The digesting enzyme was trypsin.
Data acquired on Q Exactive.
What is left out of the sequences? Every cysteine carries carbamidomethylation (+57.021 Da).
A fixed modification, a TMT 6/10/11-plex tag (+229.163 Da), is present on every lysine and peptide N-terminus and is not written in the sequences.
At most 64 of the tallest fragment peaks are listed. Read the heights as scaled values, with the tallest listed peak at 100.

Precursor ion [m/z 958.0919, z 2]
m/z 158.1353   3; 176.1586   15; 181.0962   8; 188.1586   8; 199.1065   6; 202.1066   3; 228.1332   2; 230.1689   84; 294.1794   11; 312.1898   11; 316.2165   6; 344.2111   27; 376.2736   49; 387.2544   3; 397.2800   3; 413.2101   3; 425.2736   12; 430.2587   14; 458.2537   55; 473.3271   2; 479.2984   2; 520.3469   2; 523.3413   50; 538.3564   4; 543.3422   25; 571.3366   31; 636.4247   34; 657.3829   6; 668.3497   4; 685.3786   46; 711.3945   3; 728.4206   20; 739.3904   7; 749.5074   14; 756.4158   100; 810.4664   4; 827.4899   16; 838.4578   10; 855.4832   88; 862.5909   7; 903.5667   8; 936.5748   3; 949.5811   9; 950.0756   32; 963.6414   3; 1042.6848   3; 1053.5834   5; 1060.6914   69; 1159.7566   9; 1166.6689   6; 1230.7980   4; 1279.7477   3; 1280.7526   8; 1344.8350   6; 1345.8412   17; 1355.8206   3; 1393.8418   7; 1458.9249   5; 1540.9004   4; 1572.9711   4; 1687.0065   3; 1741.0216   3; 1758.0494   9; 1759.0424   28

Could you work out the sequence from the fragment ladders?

The precursor ion (m/z 958.0919, charge 2+) has a neutral mass of 1914.169 Da.

y-ion ladder, read starting at the C-terminus, from H2O plus a proton (19.018):
y1 376.2736: +357.2558 = K(+229.16)
y2 523.3413: +147.0677 = F
y3 636.4247: +113.0834 = L/I
y4 749.5074: +113.0827 = L/I
y5 862.5909: +113.0835 = L/I
y6 963.6414: +101.0505 = T
y7 1060.6914: +97.0500 = P
y8 1159.7566: +99.0652 = V
y9 1230.7980: +71.0414 = A
y10 1344.8350: +114.0370 = N
Final y -> MH+: 570.34 = a gap that this step does not resolve

The b ions, taken from the N-terminus, build up from a proton (1.007):
b1 344.2111: +343.2038 = N with the terminal +229.16
b2 458.2537: +114.0426 = N
b3 571.3366: +113.0829 = L/I
b4 685.3786: +114.0420 = N
b5 756.4158: +71.0372 = A
b6 855.4832: +99.0674 = V
b8 1053.5834: +198.1002 = possibly P + T
b9 1166.6689: +113.0855 = L/I
b10 1279.7477: +113.0788 = L/I
Last b -> MH+ - H2O (whole peptide): 617.42 = a gap that this step does not resolve

Record: peptide NNINAVPTLLLFK, matched; mass 1914.171 Da, calculated. The masses do not tell L from I, so that choice is not read from the ladders.

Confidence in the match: 0.99
Assigned peaks:
181.0962	PT-H2O internal
199.1065	PT internal
228.1332	NI internal
230.1689	tag ion
294.1794	PTL-H2O internal
312.1898	PTL internal
316.2165	a1
344.2111	b1
376.2736	y1
413.2101	NINA internal
425.2736	PTLL internal
430.2587	a2
458.2537	b2
523.3413	y2
538.3564	PTLLL internal
543.3422	a3
571.3366	b3
636.4247	y3
657.3829	a4
668.3497	b4-NH3
685.3786	b4
728.4206	a5
739.3904	b5-NH3
749.5074	y4
756.4158	b5
827.4899	a6
838.4578	b6-NH3
855.4832	b6
862.5909	y5
949.5811	parent-NH3++
963.6414	y6
1042.6848	y7-H2O
1053.5834	b8
1060.6914	y7
1159.7566	y8
1166.6689	b9
1230.7980	y9
1279.7477	b10
1344.8350	y10